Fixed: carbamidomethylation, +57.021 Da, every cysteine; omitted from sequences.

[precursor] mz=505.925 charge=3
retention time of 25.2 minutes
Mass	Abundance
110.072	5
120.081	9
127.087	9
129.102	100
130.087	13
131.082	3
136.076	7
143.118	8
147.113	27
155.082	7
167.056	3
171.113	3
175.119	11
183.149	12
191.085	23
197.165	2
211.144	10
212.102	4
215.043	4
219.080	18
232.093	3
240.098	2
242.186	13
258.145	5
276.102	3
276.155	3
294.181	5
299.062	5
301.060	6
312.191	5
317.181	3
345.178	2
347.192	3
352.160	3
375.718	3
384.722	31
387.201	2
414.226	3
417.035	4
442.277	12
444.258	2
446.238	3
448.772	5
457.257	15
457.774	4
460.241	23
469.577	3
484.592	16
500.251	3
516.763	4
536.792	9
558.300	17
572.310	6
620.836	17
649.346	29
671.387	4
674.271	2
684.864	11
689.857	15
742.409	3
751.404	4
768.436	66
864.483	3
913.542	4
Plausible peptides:
#1 M(+15.99)AGPASSRPALNAEK	near certain
Calculated monoisotopic mass: 1514.7511 Da; Matched intensity: 46%; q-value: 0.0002; Residues whose order the peaks leave open: S6-R8, P9-N12
Peak annotations:
| m/z | ion |
|---|---|
| 147.113 | y1 +K |
| 276.155 | y2 +E |
| 347.192 | y3 +A |
| 742.409 | y7 |
| 536.792 | y10^2 +SSR |
| 572.310 | y11^2 +A |
| 620.836 | y12^2 +P |
| 414.226 | y12^3 |
| 649.346 | y13^2 +G |
| 684.864 | y14^2 +A |
| 219.080 | b2 +M(+15.99)A |
| 276.102 | b3 +G |
| 129.102 | y1-H2O |
| 130.087 | y1-NH3 |
| 258.145 | y2-H2O |
| 155.082 | b2-CH4SO |
| 212.102 | b3-CH4SO |
| 191.085 | a2 |
| 484.592 | prec-CH4SO^3 |
| 500.251 | prec-NH3^3 |

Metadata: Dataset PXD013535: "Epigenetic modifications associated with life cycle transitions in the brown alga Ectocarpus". Taxon: Ectocarpus siliculosus. Sample details: strain: Ec32; material: histones from isolated nuclei; extract: acid-extracted histones, SDS-PAGE gel band, protease digest. Protease: trypsin. Acquisition details: instrument Q Exactive HF-X, fragmentation HCD.